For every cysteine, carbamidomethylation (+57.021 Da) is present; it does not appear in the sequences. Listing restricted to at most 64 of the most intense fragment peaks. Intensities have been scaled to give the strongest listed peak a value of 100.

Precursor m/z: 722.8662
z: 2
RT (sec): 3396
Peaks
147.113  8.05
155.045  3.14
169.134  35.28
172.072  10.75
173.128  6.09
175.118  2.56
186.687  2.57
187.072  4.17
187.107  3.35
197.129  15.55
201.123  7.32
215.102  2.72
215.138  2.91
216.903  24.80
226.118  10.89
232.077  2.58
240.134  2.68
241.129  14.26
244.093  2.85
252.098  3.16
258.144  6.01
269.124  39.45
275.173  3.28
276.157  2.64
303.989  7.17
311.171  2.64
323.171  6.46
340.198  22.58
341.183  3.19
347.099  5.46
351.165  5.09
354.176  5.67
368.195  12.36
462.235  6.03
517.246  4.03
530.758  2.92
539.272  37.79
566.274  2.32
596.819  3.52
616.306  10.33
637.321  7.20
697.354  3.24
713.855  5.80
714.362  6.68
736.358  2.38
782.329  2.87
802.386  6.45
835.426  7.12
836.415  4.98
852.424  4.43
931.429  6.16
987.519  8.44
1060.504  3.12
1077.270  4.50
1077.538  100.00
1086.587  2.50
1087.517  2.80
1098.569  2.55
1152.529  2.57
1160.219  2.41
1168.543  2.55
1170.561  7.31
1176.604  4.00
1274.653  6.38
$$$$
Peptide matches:
1. GNPVPQQYVWEK | very high
Error: +2.2 ppm; Share of listed intensity explained: 69%; From protein: Cell adhesion molecule 3 (CADM3, A0A3Q1M7P7); Location: 295-306; Precursor neutral mass: 1443.718 Da
Interpreted peaks:
mz,ion
147.113,y1 +K
276.157,y2 +E
462.235,y3 +W
852.424,y6 +QYV
1077.538,y8 +PQ
539.272,y8^2+
1176.604,y9 +V
172.072,b2 +GN
269.124,b3 +P
368.195,b4 +V
258.144,y2-18
1060.504,y8-17
530.758,y8-17^2+
155.045,b2-17
252.098,b3-17
351.165,b4-17
241.129,a3
340.198,a4
713.855,p-18^2+
169.134,PV-28 internal
197.129,PV internal
226.118,PQ internal
311.171,NPV internal
354.176,PQQ internal
616.306,PQQYV internal
802.386,PQQYVW internal
714.362,p-18^2+ 13C

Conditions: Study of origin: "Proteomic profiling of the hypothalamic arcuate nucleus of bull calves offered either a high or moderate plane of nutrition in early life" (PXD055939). Taxon: Bos taurus. Digest: trypsin. Setup: Q Exactive HF, HCD.